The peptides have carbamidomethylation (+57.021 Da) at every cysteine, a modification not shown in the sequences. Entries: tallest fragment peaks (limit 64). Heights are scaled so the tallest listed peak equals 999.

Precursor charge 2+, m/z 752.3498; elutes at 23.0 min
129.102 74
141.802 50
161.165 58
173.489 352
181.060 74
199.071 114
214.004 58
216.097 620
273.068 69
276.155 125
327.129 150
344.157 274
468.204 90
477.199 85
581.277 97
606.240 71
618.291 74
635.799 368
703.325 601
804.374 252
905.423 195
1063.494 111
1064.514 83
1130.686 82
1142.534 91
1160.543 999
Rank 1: SQQPSATTPSGADEK
Confidence: 99%
Close rivals: none
Modified residues: none | Precursor error: +0.1 ppm | Backbone bonds with an ion: 7 of 14 | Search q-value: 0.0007 | Species: Mus musculus | Neutral mass: 1502.685 Da | Residues the ladder does not order: S1-Q2, S5-A6, P9-D13, E14-K15
Peak identities: y12 at 1160.54 | b2 at 216.10 | y7 at 703.33 | y13-18^2+ at 635.80 | b3 at 344.16 | y8 at 804.37 | y9 at 905.42 | b3-17 at 327.13 | y2 at 276.16 | b2-17 at 199.07 | y11 at 1063.49 | y12-18 at 1142.53 | y1-18 at 129.10

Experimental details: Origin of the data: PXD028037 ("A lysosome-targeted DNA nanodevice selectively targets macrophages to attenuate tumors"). This one is from Mus musculus. The digesting enzyme was trypsin. Instrument = Orbitrap Fusion Lumos; fragmentation = HCD.